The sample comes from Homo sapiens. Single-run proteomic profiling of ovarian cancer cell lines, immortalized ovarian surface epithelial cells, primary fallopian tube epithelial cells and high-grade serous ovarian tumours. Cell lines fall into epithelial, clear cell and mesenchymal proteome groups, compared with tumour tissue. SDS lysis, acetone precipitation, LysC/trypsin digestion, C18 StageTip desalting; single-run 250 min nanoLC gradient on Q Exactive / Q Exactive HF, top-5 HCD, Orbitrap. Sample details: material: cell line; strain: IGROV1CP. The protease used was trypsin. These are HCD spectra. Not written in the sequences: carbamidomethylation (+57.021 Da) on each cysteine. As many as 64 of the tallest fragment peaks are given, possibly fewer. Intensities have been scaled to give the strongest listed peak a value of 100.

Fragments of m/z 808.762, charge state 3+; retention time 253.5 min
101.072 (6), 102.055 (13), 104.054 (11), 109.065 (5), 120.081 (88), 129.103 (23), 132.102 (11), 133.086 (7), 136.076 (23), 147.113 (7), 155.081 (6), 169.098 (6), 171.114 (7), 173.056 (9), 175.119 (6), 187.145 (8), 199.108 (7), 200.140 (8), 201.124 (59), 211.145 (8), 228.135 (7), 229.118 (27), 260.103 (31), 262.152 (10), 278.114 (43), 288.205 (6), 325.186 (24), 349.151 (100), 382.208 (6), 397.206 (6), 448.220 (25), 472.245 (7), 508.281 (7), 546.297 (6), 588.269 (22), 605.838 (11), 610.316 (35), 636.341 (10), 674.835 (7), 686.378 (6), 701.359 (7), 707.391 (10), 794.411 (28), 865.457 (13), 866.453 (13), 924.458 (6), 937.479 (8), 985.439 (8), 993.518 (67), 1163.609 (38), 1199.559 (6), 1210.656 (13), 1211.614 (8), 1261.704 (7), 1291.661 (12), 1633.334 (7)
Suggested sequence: [+43.0058]-SFAVGTLAETIQGLGAASAQFVSR - 99%
Mods: carbamylation on the N-terminus; Chemical formula: C106H170N30O35; Bond coverage: 13 of 23; Neutral mass: 2423.264 Da
Fragment annotation: 101.072 -> imm Q, 102.055 -> imm E, 120.081 -> imm F, 171.114 -> AV internal, 175.119 -> y1, 228.135 -> AVG internal, 260.103 -> b2-H2O, 262.152 -> y2, 278.114 -> b2, 349.151 -> b3, 448.220 -> b4, 508.281 -> y4, 588.269 -> b6-H2O, 636.341 -> y5, 701.359 -> b7-H2O, 707.391 -> y6, 794.411 -> y7, 865.457 -> y8, 866.453 -> y8 isotope, 993.518 -> y10, 1163.609 -> y12, 1291.661 -> y13